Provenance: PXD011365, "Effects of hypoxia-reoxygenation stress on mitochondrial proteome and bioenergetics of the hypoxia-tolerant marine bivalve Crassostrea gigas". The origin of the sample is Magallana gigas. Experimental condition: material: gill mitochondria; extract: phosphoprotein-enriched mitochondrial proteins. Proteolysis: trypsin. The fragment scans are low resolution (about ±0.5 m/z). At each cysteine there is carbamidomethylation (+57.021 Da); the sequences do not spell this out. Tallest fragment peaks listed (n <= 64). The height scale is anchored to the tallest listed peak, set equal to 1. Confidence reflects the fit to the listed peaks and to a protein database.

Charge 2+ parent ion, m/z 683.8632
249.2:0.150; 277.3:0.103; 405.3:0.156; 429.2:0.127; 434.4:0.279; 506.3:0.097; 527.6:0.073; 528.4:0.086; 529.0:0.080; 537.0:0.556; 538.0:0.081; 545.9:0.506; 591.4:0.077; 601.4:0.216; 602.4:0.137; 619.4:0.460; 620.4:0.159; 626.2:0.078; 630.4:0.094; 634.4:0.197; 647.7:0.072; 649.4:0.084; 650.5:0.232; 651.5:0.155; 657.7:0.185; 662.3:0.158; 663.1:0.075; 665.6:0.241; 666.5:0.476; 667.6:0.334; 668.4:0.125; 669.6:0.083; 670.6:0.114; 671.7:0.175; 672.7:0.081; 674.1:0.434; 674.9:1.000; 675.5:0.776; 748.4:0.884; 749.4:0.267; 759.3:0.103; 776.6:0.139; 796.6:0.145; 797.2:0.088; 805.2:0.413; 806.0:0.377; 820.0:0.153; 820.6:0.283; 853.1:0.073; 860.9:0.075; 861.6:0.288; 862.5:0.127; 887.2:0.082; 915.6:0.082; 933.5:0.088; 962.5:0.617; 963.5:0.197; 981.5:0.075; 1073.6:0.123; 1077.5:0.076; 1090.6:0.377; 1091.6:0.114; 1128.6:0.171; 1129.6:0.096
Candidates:
- YLQTLNSISAEK: high, 99%
Mods: none
Calculated mass: 1365.7140 Da
Share of listed intensity explained: 48%
Bond coverage: 7 of 11
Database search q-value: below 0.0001
Observed mass: 1365.712 Da
Peak assignments:
| m/z | ion |
|---|---|
| 249.2 | a2 |
| 277.3 | b2 |
| 405.3 | b3 |
| 434.4 | y4 |
| 506.3 | b4 |
| 545.9 | y10++ |
| 591.4 | a5 |
| 601.4 | b5-H2O |
| 619.4 | b5 |
| 620.4 | b5 isotope |
| 634.4 | y6 |
| 674.9 | precursor-H2O++ |
| 748.4 | y7 |
| 749.4 | y7 isotope |
| 820.6 | b7 |
| 861.6 | y8 |
| 862.5 | y8 isotope |
| 915.6 | b8-H2O |
| 933.5 | b8 |
| 962.5 | y9 |
| 963.5 | y9 isotope |
| 1073.6 | b10-H2O or y10-NH3 |
| 1090.6 | y10 |